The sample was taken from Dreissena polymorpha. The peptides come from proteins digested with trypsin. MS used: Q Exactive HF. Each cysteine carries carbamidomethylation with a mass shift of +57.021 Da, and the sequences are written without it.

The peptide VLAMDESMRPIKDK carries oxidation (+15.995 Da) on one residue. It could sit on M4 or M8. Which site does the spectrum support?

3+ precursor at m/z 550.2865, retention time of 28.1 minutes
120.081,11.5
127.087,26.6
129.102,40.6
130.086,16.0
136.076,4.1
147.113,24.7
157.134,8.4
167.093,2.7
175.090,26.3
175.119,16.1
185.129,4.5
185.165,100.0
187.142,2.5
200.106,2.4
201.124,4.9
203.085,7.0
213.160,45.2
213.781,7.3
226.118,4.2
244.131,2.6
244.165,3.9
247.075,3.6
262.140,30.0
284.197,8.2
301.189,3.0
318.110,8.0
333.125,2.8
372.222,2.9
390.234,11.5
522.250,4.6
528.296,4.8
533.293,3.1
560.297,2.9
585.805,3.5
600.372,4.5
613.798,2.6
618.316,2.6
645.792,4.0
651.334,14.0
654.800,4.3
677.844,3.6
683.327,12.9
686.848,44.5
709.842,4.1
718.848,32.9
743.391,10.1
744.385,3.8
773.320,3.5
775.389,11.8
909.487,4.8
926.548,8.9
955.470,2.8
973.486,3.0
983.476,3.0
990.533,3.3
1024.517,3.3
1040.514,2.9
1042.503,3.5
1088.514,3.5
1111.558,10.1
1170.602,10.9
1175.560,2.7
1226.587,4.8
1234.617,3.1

Ion evidence (y9²⁺ at 560.297, y8 at 990.533 and y10 at 1234.617) fits M8, not M4. The location is M8: VLAMDESM(ox)RPIKDK.

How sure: secure, 99%
Peak identities: 129.102: y1-H2O | 130.086: y1-NH3 | 147.113: y1 | 157.134: int(LA-CO) | 175.090: int(AM-CO) | 185.129: int(LA) | 185.165: a2 | 203.085: int(AM) | 213.160: b2 | 244.131: y2-H2O | 247.075: int(MD) | 262.140: y2 | 284.197: b3 | 318.110: int(AMD) | 372.222: y3-H2O | 390.234: y3 | 528.296: y9-CH4SO²⁺ | 560.297: y9²⁺ | 600.372: y5 | 651.334: y11-CH4SO²⁺ | 683.327: y11²⁺ | 686.848: y12-CH4SO²⁺ | 709.842: y12-H2O²⁺ | 718.848: y12²⁺ | 743.391: y13-CH4SO²⁺ | 775.389: y13²⁺ | 926.548: y8-CH4SO | 990.533: y8 | 1234.617: y10